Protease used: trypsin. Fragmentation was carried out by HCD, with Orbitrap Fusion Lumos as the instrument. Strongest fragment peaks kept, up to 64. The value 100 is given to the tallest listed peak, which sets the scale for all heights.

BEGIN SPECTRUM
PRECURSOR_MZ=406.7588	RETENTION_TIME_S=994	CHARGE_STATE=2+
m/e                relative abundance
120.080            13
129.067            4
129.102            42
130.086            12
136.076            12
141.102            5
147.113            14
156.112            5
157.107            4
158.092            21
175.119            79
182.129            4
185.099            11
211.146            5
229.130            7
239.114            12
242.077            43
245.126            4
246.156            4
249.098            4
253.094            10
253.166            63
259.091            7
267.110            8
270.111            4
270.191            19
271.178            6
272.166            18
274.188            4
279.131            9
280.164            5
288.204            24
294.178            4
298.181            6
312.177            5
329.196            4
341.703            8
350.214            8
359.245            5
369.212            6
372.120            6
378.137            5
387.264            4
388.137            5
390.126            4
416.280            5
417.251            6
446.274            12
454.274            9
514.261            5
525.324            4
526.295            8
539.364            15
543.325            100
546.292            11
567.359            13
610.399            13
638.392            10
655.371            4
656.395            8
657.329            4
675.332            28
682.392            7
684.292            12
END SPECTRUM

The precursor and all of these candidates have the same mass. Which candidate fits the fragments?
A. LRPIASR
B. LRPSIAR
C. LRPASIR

B (LRPSIAR).

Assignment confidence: 0.85
Lower-ranked matches: LRPSLAR, 0.10
Peak assignments for the first candidate:
m/z 157.107: y_1-H2O
m/z 158.092: y_1-NH3
m/z 175.119: y_1
m/z 229.130: y_2-NH3
m/z 246.156: y_2
m/z 253.166: b_2-NH3
m/z 270.191: b_2
m/z 272.166: y_5++
m/z 341.703: y_6-NH3++
m/z 350.214: y_6++
m/z 359.245: y_3
m/z 369.212: internal-PSIA
m/z 446.274: y_4
m/z 454.274: b_4
m/z 525.324: y_5-H2O
m/z 526.295: y_5-NH3
m/z 539.364: a_5
m/z 543.325: y_5
m/z 567.359: b_5
m/z 610.399: a_6
m/z 638.392: b_6
m/z 682.392: y_6-NH3